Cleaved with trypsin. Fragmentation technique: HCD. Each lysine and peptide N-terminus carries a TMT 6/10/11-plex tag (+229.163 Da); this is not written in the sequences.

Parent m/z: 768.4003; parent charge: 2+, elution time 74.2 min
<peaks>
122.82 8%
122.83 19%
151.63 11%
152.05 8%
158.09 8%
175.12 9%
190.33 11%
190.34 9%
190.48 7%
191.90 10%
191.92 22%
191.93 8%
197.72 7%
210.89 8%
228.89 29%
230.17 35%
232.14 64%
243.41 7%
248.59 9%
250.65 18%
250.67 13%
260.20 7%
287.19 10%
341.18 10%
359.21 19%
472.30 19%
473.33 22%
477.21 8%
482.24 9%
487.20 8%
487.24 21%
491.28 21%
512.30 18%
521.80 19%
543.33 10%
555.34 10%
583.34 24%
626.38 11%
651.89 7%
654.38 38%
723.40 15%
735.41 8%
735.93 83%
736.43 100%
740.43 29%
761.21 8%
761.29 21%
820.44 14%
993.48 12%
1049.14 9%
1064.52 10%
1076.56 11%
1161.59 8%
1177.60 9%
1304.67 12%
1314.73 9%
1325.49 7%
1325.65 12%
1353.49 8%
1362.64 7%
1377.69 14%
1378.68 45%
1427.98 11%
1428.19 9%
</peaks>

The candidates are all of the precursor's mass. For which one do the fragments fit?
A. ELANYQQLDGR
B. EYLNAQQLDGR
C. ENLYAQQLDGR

Candidate A.

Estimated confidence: fairly high
Annotated peaks: 158.09: y1-NH3+ | 175.12: y1+ | 230.17: cleaved tag | 232.14: y2+ | 359.21: b1+ | 472.30: b2+ | 543.33: b3+ | 820.44: b5+ | 993.48: y8+ | 1064.52: y9+ | 1076.56: b7+ | 1177.60: y10+ | 1304.67: b9+